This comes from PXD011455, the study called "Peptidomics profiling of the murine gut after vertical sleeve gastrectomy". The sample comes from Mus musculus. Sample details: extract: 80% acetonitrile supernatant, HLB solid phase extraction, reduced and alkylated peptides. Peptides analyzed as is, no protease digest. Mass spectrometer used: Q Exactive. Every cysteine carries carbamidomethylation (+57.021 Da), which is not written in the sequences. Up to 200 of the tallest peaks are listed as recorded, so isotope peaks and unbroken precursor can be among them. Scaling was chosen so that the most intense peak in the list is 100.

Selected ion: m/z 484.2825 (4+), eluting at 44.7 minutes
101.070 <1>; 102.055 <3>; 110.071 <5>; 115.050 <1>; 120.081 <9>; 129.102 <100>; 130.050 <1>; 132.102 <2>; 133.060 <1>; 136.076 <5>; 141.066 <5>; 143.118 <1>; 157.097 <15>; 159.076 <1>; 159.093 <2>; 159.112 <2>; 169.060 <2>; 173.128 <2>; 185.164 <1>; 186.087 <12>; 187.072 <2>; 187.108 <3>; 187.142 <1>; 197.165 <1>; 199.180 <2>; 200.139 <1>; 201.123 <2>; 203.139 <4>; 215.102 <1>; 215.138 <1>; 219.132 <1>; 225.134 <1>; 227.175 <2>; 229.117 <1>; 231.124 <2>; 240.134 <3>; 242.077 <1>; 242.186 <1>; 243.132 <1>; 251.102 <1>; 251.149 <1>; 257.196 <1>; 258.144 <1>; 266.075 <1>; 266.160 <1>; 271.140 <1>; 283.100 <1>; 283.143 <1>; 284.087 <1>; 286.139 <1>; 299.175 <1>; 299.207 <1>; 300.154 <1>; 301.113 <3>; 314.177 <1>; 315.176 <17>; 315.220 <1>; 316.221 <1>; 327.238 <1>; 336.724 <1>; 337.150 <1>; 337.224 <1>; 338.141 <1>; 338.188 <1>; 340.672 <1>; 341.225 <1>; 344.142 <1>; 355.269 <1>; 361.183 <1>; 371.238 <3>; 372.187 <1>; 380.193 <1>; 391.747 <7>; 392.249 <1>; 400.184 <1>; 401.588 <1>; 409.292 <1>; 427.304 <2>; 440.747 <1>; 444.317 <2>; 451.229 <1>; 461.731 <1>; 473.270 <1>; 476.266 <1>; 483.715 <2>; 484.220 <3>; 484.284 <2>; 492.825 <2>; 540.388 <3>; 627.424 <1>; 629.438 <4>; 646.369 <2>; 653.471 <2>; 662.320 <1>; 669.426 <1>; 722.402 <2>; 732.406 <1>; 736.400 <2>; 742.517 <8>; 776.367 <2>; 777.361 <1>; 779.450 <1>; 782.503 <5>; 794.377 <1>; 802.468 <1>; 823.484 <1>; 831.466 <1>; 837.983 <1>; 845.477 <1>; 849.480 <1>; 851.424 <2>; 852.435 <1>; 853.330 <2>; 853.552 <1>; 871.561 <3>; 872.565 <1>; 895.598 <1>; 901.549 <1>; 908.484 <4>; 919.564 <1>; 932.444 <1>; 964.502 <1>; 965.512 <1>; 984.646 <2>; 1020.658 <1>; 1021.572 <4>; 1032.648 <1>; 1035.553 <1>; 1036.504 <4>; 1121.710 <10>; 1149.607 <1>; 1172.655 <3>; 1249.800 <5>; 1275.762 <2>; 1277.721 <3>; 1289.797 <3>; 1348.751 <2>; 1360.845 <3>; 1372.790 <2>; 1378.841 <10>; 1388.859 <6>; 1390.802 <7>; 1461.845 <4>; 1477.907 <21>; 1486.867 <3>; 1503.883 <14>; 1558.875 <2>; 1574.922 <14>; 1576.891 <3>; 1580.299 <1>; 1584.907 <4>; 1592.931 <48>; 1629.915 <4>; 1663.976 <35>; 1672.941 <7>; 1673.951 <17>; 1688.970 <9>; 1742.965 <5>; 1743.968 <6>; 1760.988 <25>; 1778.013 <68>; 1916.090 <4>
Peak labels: 102.055 is imm E, 110.071 is imm H, 129.102 is a2, 157.097 is b2, 159.076 is internal AD-CO, 186.087 is internal NA, 187.072 is internal AD, 187.108 is internal DV-CO, 199.180 is internal LL-CO, 201.123 is internal VE-CO, 203.139 is y2, 215.102 is internal DV, 215.138 is internal LE-CO, 227.175 is internal LL, 229.117 is internal VE, 240.134 is internal EK-H2O, 242.186 is internal KL, 243.132 is internal LE, 251.149 is internal HL, 257.196 is internal KK, 258.144 is internal EK, 266.160 is internal KH, 271.140 is b3, 286.139 is internal ADV, 299.207 is internal LGK, 300.154 is internal ELG, 301.113 is internal NAD, 315.220 is y6²⁺, 355.269 is internal KLL, 380.193 is internal HLE, 400.184 is internal VNAD, 427.304 is internal LGKK, 444.317 is y4, 484.284 is precursor⁴⁺, 492.825 is y9²⁺, 629.438 is y6, 742.517 is y7, 823.484 is y15-H2O²⁺, 853.552 is y8-H2O, 871.561 is y8, 872.565 is y8+i, 984.646 is y9, 1121.710 is y10, 1249.800 is y11, 1378.841 is y12, 1477.907 is y13, 1574.922 is y14-H2O, 1592.931 is y14, 1663.976 is y15, 1760.988 is y16-NH3, 1778.013 is y16
Interpretation: GVNADVEKHLELGKKLLA [99%]
Elemental formula: C86H148N24O26 | Theoretical neutral mass: 1933.0997 Da | Precursor mass error: +0.6 ppm | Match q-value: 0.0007 | Organism: Mus musculus | Order taken from the database: G1-V2, G13-K14, K15-L16, L17-A18